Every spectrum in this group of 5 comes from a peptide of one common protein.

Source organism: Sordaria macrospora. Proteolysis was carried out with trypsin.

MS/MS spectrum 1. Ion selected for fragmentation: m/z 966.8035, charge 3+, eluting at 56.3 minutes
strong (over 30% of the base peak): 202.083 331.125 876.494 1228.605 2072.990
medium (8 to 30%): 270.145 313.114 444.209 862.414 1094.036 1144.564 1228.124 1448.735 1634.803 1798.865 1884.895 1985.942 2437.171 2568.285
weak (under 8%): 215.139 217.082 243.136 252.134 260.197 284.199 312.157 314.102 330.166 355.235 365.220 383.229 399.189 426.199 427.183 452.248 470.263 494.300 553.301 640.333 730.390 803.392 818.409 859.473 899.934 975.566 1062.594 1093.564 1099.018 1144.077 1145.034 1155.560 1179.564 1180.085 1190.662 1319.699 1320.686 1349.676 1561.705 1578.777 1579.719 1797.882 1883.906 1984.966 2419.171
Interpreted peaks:
- 202.083: b2
- 215.139: int(TL)
- 217.082: int(SE)
- 243.136: int(EL)
- 252.134: int(PAT-H2O)
- 260.197: y2
- 270.145: int(PAT)
- 312.157: int(SEL-H2O)
- 313.114: b3-H2O
- 314.102: b3-NH3
- 330.166: int(SEL)
- 331.125: b3
- 383.229: int(LPAT)
- 426.199: b4-H2O
- 427.183: b4-NH3
- 444.209: b4
- 470.263: int(PATLS)
- 494.300: y4
- 730.390: int(PREYAL)
- 859.473: y7-NH3
- 876.494: y7
- 975.566: y8
- 1062.594: y9
- 1144.077: y20^2+
- 1179.564: y21^2+
- 1190.662: y10
- 1319.699: y11
- 1448.735: y12
- 1561.705: b15-H2O
- 1579.719: b15
- 1634.803: y14
- 1797.882: y15
- 1884.895: y16
- 1985.942: y17
- 2072.990: y18
- 2437.171: y22-H2O
- 2568.285: y23
Suggested sequence: NSELPATLSTSYGEEEQSVPREYALK
Assignment confidence: 99%
Competing matches: none

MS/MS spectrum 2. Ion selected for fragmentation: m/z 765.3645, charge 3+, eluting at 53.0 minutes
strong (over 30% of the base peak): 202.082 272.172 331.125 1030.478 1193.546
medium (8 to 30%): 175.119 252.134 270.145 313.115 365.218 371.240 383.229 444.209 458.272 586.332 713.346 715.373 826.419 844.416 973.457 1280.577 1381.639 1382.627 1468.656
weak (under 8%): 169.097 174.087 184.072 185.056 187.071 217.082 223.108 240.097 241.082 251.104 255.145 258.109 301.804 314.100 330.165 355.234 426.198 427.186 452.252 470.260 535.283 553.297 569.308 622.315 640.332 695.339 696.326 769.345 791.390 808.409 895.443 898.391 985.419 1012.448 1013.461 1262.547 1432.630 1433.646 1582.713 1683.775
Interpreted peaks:
- 169.097: int(PA)
- 174.087: a2
- 175.119: y1
- 184.072: b2-H2O
- 185.056: b2-NH3
- 187.071: int(GE)
- 202.082: b2
- 217.082: int(SE)
- 223.108: int(SY-CO)
- 240.097: int(EQ-H2O)
- 251.104: int(SY)
- 252.134: int(PAT-H2O)
- 255.145: y2-NH3
- 258.109: int(EQ)
- 270.145: int(PAT)
- 272.172: y2
- 313.115: b3-H2O
- 314.100: b3-NH3
- 330.165: int(SEL)
- 331.125: b3
- 371.240: y3
- 383.229: int(LPAT)
- 426.198: b4-H2O
- 427.186: b4-NH3
- 444.209: b4
- 458.272: y4
- 470.260: int(PATLS)
- 569.308: y5-NH3
- 586.332: y5
- 695.339: b7-H2O
- 696.326: b7-NH3
- 713.346: b7
- 715.373: y6
- 844.416: y7
- 895.443: b9-H2O
- 973.457: y8
- 1013.461: y9-NH3
- 1030.478: y9
- 1193.546: y10
- 1280.577: y11
- 1433.646: b14-NH3
- 1468.656: y13
Suggested sequence: NSELPATLSTSYGEEEQSVPR
Assignment confidence: 99%
Competing matches: none

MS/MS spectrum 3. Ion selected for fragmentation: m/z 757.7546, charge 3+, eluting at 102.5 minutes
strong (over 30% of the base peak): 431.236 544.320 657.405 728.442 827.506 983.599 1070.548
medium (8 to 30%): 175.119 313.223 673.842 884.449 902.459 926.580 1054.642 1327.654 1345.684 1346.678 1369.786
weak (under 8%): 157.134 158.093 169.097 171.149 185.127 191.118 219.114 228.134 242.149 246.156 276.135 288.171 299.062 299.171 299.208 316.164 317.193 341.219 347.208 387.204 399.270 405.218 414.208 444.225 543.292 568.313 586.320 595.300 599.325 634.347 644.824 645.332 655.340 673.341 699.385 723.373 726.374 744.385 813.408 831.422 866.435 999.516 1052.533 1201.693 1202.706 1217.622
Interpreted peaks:
- 157.134: a2
- 158.093: y1-NH3
- 169.097: int(AP)
- 175.119: y1
- 185.127: b2
- 191.118: int(AF-CO)
- 219.114: int(AF)
- 228.134: int(LN)
- 242.149: b3
- 246.156: y2
- 276.135: int(FAG)
- 299.171: int(LNA)
- 313.223: a4
- 316.164: int(PAF)
- 317.193: y3
- 341.219: b4
- 387.204: int(APAF)
- 414.208: y4-NH3
- 431.236: y4
- 444.225: int(PAFAG)
- 543.292: int(PAFAGV)
- 544.320: y5
- 568.313: b7-H2O
- 586.320: b7
- 655.340: b8-H2O
- 657.405: y6
- 726.374: b9-H2O
- 728.442: y7
- 744.385: b9
- 813.408: b10-H2O
- 827.506: y8
- 831.422: b10
- 884.449: b11-H2O
- 902.459: b11
- 926.580: y9
- 983.599: y10
- 999.516: b12
- 1052.533: b13-H2O
- 1054.642: y11
- 1070.548: b13
- 1201.693: y12
- 1217.622: b14
- 1327.654: b16-H2O
- 1345.684: b16
- 1346.678: b16 isotope
- 1369.786: y14
Suggested sequence: LAGVSGTSASAPAFAGVVALLNAAR
Assignment confidence: 99%
Competing matches: none

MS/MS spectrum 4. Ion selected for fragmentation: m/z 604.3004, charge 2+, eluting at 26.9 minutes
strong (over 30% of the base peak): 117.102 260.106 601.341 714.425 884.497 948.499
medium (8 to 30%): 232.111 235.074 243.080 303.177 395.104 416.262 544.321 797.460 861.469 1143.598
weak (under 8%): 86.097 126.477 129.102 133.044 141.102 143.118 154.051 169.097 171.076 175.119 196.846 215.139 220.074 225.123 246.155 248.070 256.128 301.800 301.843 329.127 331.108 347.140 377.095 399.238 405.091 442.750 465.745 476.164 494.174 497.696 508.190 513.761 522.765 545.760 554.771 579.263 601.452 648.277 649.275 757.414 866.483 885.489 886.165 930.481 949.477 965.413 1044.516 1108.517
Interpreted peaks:
- 86.097: imm L/I
- 133.044: imm C(cam)
- 175.119: y1
- 220.074: int(C(cam)S-CO)
- 232.111: a2
- 235.074: int(SM(ox))
- 246.155: y2
- 248.070: int(C(cam)S)
- 260.106: b2
- 303.177: y3
- 329.127: b3-H2O
- 347.140: b3
- 377.095: int(C(cam)SM(ox)-H2O)
- 395.104: int(C(cam)SM(ox))
- 399.238: y4-NH3
- 416.262: y4
- 465.745: y9-H2O^2+
- 476.164: b4-H2O
- 494.174: b4
- 508.190: int(C(cam)SM(ox)I)
- 522.765: y10-CH4SO^2+
- 544.321: y5
- 545.760: y10-H2O^2+
- 554.771: y10^2+
- 601.341: y6
- 714.425: y7
- 797.460: y8-CH4SO
- 861.469: y8
- 884.497: y9-CH4SO
- 930.481: y9-H2O
- 948.499: y9
- 1108.517: y10
Suggested sequence: VC(cam)SM(ox)IGQLGAR
Assignment confidence: 99%
Competing matches: none

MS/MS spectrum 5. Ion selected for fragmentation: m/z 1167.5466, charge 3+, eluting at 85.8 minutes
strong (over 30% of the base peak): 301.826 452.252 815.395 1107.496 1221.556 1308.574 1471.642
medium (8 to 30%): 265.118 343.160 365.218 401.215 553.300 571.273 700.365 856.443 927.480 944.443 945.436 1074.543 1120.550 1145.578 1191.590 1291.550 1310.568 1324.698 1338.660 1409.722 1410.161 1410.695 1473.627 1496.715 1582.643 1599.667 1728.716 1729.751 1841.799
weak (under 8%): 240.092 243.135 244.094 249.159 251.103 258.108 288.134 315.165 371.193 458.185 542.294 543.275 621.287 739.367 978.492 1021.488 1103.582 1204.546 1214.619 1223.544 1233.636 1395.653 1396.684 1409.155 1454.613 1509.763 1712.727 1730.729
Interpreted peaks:
- 243.135: int(LE)
- 251.103: int(SY)
- 258.108: int(EQ)
- 265.118: b2
- 315.165: int(NTV)
- 343.160: int(PSAS)
- 365.218: y3
- 371.193: int(LEQ)
- 401.215: int(SAKN)
- 452.252: y4
- 542.294: int(PSASAK)
- 553.300: y5
- 700.365: y6
- 815.395: y7
- 944.443: y8
- 1021.488: b10
- 1107.496: y9
- 1120.550: b11
- 1191.590: b12
- 1221.556: y10
- 1291.550: y11-NH3
- 1308.574: y11
- 1338.660: b13
- 1409.722: b14
- 1454.613: y12-NH3
- 1471.642: y12
- 1496.715: b15
- 1582.643: y13-NH3
- 1599.667: y13
- 1728.716: y14
- 1841.799: y15
Suggested sequence: YTPSASAKNTVAFASYLEQYSNYEDFTSFAK
Assignment confidence: 99%
Competing matches: none

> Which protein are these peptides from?
tripeptidyl-peptidase II (SMACR_08129, A0A8S8ZGP7).

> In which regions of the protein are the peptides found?
YTPSASAKNTVAFASYLEQYSNYEDFTSFAK (217-247), NSELPATLSTSYGEEEQSVPR (334-354), NSELPATLSTSYGEEEQSVPREYALK (334-359), VCSMIGQLGAR (360-370), LAGVSGTSASAPAFAGVVALLNAAR (485-509).

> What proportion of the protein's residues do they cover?
93 of 589 residues, which is 16%.